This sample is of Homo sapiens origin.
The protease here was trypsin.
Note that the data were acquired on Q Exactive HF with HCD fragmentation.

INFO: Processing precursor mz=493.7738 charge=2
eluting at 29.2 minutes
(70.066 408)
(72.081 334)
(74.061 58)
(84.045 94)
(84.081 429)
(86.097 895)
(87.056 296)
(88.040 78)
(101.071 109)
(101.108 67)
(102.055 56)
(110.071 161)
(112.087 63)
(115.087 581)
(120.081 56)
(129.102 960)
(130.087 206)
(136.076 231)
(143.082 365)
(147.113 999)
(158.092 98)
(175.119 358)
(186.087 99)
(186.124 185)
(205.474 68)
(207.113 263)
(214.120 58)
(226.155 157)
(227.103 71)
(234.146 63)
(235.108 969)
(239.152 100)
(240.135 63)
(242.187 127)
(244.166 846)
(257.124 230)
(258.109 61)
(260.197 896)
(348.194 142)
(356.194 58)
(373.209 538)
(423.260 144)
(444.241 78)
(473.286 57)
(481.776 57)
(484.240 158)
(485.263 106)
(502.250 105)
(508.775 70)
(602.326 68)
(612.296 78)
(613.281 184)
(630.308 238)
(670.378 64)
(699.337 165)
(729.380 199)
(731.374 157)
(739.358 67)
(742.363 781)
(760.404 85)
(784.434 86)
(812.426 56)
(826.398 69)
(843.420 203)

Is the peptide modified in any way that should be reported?
No, none.

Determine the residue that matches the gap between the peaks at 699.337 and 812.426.
The observed gap, 113.089, agrees with the residue mass of leucine or isoleucine (L/I), 113.084.

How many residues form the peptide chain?
Residues: 8.

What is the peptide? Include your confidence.
- VREEANIR (confidence 99%)

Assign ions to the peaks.
y1 175.119 | y4 473.286 | y5 602.326 | y6 731.374 | y7 2+ 444.241 | b6 699.337 | b7 812.426 | y1-NH3 158.092 | b2-NH3 239.152 | a7 784.434 | precursor-NH3 2+ 485.263 | imm(V) 72.081 | imm(E-H2O) 84.045 | imm(L/I) 86.097 | imm(N) 87.056 | imm(E) 102.055 | imm(R-NH3) 112.087